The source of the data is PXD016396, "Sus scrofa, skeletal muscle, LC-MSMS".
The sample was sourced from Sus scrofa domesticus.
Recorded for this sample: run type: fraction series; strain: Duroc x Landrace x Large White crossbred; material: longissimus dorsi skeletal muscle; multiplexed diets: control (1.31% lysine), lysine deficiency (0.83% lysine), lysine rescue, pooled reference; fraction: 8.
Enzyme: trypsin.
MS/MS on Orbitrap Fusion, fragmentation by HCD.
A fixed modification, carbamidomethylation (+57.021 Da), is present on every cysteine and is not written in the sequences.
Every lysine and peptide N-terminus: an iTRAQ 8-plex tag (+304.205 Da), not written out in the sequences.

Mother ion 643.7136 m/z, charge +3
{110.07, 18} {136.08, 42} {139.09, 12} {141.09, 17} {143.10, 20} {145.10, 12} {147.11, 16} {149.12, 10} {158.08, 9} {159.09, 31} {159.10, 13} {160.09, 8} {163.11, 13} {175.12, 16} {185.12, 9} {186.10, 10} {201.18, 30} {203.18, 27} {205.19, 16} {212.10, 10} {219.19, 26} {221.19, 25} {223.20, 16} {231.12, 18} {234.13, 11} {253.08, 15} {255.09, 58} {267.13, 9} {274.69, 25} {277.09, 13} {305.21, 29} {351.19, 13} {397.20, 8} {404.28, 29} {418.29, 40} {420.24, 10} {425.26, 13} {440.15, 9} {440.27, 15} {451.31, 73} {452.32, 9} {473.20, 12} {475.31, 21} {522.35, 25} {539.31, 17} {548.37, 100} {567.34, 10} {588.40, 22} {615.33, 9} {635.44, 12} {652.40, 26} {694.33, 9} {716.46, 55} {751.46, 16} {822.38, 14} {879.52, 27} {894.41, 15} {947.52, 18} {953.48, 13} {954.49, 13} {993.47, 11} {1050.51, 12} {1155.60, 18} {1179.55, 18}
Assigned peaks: {"y1 +K": 451.31, "y2 +P": 548.37, "y2 2+": 274.69, "b1 +L": 418.29, "b2 +G": 475.31, "b3 +L": 588.40, "b4 +Q": 716.46, "b5 +Y": 879.52, "b7 +M[Oxidation]E": 1155.60, "imm(Y)": 136.08}
Leading candidate: LGLQYM[Oxidation]ELIPK
Confidence in the match: very strong
PTMs: oxidation on M6
Elemental formula: C75[13C]14H149N19[15N]2O23S
Theoretical neutral mass: 1928.1266 Da
Bonds covered: 8 of 10
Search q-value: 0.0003
Source protein: LIM and cysteine-rich domains protein 1 (LMCD1, Q5PXT2)
Location: 129-139
Protein's organism: Sus scrofa
Precursor neutral mass: 1928.119 Da